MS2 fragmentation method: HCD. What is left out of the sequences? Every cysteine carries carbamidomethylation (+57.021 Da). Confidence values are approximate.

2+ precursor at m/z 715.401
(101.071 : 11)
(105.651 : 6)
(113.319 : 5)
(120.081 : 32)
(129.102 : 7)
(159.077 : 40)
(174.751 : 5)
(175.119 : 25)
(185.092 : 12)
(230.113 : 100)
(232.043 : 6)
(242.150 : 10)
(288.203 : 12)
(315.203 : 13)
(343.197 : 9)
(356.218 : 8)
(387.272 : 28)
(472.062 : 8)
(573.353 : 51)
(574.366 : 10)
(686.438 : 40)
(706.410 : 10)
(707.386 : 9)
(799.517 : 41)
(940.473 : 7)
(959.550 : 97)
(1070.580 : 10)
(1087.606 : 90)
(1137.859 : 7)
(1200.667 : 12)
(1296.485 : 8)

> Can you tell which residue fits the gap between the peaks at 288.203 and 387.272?
The separation is 99.069, consistent with valine (V) at residue mass 99.068.

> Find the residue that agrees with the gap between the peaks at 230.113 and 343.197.
For a gap of 113.084, the match is leucine or isoleucine (L/I), with residue mass 113.084.

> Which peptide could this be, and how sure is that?
TGALQCLIWVLR (confident, 99%)

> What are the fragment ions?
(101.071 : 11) immonium Q
(105.651 : 6) unassigned
(113.319 : 5) unassigned
(120.081 : 32) unassigned
(129.102 : 7) unassigned
(159.077 : 40) b2
(174.751 : 5) unassigned
(175.119 : 25) y1
(185.092 : 12) unassigned
(230.113 : 100) b3
(232.043 : 6) unassigned
(242.150 : 10) int(LQ)
(288.203 : 12) y2
(315.203 : 13) a4
(343.197 : 9) b4
(356.218 : 8) unassigned
(387.272 : 28) y3
(472.062 : 8) unassigned
(573.353 : 51) y4
(574.366 : 10) unassigned
(686.438 : 40) y5
(706.410 : 10) unassigned
(707.386 : 9) unassigned
(799.517 : 41) y6
(940.473 : 7) unassigned
(959.550 : 97) y7
(1070.580 : 10) y8-NH3
(1087.606 : 90) y8
(1137.859 : 7) unassigned
(1200.667 : 12) unassigned
(1296.485 : 8) unassigned